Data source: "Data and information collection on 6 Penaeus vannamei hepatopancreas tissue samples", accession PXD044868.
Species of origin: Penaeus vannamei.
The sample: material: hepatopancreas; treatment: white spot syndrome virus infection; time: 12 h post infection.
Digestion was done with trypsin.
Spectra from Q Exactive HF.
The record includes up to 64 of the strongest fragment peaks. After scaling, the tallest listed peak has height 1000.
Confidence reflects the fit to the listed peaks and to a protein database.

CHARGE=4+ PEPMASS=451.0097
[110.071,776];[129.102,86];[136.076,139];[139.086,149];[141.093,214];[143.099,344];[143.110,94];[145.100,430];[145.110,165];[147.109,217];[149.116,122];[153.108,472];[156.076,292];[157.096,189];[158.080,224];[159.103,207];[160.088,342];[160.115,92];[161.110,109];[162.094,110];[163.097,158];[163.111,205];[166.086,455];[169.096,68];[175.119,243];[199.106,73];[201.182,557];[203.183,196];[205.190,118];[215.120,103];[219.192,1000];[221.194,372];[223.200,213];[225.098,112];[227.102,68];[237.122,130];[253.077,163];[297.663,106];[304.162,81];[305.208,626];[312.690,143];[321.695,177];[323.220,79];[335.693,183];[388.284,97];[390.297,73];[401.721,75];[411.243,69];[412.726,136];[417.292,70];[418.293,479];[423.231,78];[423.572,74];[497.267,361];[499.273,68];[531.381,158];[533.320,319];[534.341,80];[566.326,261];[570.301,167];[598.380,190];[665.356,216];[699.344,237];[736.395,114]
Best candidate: [+304.2054]-LN[+0.9840]HK[+304.2054]EFTFR
Chance of being right: 99%
Monoisotopic mass: 1800.0144 Da | Precursor mass error: -2.6 ppm | Intensity explained: 22% | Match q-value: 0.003 | Measured neutral mass: 1800.010 Da | Residues the ladder does not order: T7-F8
What each peak is: 110.071 -> H immonium, 175.119 -> y1, 335.693 -> b3(2+), 390.297 -> a1, 411.243 -> b5(3+), 418.293 -> b1, 423.231 -> y3, 423.572 -> y7(3+), 533.320 -> b2, 566.326 -> y6(2+), 570.301 -> y4, 699.344 -> y5